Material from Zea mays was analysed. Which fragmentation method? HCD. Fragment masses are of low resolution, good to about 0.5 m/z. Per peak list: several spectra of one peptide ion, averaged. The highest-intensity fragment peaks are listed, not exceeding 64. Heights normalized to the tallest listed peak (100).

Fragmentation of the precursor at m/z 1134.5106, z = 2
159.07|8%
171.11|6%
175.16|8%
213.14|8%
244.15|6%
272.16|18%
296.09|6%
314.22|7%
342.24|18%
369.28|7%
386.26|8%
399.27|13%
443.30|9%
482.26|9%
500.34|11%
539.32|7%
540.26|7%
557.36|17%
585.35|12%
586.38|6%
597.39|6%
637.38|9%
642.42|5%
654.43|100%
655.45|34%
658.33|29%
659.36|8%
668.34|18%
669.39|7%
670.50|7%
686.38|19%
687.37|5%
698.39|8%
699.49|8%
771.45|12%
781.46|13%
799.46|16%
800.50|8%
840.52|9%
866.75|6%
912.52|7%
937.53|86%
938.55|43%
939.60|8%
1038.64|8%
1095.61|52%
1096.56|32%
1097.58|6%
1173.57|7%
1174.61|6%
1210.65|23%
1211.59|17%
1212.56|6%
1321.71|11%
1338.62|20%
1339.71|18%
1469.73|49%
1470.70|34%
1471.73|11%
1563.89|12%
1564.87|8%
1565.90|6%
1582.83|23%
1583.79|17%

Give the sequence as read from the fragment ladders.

Converting the precursor at m/z 1134.5106 (2+) to neutral mass gives 2267.007 Da.

y series, read from the C-terminus, starting from water plus a proton (19.018):
y1 175.16: +156.14 = R
y2 272.16: +97.00 = P
y3 386.26: +114.10 = N
y5 557.36: +171.10 = a gap that fits G + N (order open)
y6 654.43: +97.07 = P
y7 840.52: +186.09 = W
y8 937.53: +97.01 = P
y9 1038.64: +101.11 = T
y10 1095.61: +56.97 = G
y11 1210.65: +115.04 = D
y12 1338.62: +127.97 = K/Q
y13 1469.73: +131.11 = M
y14 1582.83: +113.10 = L/I
Difference between MH+ and the last y ion: 685.18 = a gap of unknown composition

b-ion series, N-terminus onward, starting at 1.007 (a proton):
b(n) 314.22: +313.21 = a gap of unknown composition
b(n) 443.30: +129.08 = E
b(n) 686.38: +243.08 = a gap that fits D + K/Q, or E + N, or G + W, or R + S (order open)
b(n) 799.46: +113.08 = L/I
b(n) 1173.57: +374.11 = a gap of unknown composition

Result: [313.21 Da]E[243.08 Da]LM(K/Q)DGTPWP[171.10 Da]NPR, incomplete where a mass is shown. Each L may be isoleucine.

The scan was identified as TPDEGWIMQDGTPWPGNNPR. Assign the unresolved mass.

313.21 = TPD (calculated 313.127)
243.08 = GW (calculated 243.101)
171.10 = GN (calculated 171.064)
Its calculated mass is 2267.007 Da, and the precursor gives 2267.007.

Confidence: high, 99%
What each peak is:
175.16 → y1
272.16 → y2
386.26 → y3
557.36 → y5
654.43 → y6
840.52 → y7
937.53 → y8
1038.64 → y9
1095.61 → y10
1210.65 → y11
1338.62 → y12
1469.73 → y13
1582.83 → y14
314.22 → b3
443.30 → b4
686.38 → b6
799.46 → b7
1173.57 → b10
369.28 → y3-NH3
637.38 → y6-NH3
1321.71 → y12-NH3
296.09 → b3-H2O
482.26 → b5-H2O
668.34 → b6-H2O
781.46 → b7-H2O
912.52 → b8-H2O
171.11 → a2
658.33 → a6
771.45 → a7
500.34 → y4 or b5
159.07 → Imm-W
655.45 → y6 isotope
669.39 → b6-H2O isotope
687.37 → b6 isotope
800.50 → b7 isotope
938.55 → y8 isotope
1096.56 → y10 isotope
1174.61 → b10 isotope
1211.59 → y11 isotope
1339.71 → y12 isotope
1470.70 → y13 isotope
1583.79 → y14 isotope